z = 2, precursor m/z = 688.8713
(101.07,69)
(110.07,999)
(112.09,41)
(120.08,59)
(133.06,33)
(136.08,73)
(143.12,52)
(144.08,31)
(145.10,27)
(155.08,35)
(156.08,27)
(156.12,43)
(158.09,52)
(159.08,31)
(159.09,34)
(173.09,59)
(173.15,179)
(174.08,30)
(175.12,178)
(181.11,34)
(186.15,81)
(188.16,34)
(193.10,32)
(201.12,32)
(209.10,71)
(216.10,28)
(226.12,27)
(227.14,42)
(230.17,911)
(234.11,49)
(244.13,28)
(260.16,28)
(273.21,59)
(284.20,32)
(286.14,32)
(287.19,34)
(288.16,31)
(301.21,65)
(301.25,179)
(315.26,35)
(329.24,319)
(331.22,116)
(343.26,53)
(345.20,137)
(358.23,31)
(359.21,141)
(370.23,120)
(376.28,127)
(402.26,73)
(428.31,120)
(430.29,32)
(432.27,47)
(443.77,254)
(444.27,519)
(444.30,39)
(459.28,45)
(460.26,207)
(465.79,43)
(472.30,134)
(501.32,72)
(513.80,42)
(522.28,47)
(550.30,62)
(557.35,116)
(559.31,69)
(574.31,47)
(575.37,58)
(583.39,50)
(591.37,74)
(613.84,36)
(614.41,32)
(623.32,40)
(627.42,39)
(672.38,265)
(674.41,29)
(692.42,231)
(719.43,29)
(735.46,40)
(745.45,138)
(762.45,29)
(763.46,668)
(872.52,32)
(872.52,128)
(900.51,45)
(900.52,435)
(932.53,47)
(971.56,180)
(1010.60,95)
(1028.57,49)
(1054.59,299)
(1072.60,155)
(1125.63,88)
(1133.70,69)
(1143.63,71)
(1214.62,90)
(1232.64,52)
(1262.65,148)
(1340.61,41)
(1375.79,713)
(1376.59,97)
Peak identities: 133.06 -> y(2) | 234.11 -> y(3) | 329.24 -> b(1) | 428.31 -> b(2) | 591.37 -> b(3) | 692.42 -> b(4) | 763.46 -> b(5) | 900.51 -> b(6) | 971.56 -> b(7) | 1072.60 -> b(8) | 1143.63 -> b(9) | 216.10 -> y(3)-H2O | 674.41 -> b(4)-H2O | 745.45 -> b(5)-H2O | 1054.59 -> b(8)-H2O | 1125.63 -> b(9)-H2O | 613.84 -> b(10)-H2O²⁺ | 301.25 -> a(1) | 735.46 -> a(5) | 872.52 -> a(6) | 226.12 -> internal ATA-H2O | 244.13 -> internal ATA | 110.07 -> immonium H | 136.08 -> immonium Y | 230.17 -> intact tag
First choice: [+229.1629]-VVYTAHATATGG - 0.99
Modified residues: a TMT 6/10/11-plex tag on the N-terminus
Chemical formula: C58[13C]4H98N15[15N]O19
Monoisotopic mass: 1375.7299 Da
Precursor error: -1.3 ppm
Backbone bonds with an ion: 10 of 11
Protein match: Organic hydroperoxide resistance protein (ohr, Q0K4W6)
Protein positions: 6-17
Precursor neutral mass: 1375.728 Da
Peptide ends: one end was not made by the enzyme

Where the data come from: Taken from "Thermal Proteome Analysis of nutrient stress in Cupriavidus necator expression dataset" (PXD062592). organism=Cupriavidus necator H16. Cleavage enzyme: trypsin. The peptides were measured on Q Exactive. These are deconvoluted peaks, so an ion of higher charge, the precursor included, can appear at its 1+ m/z.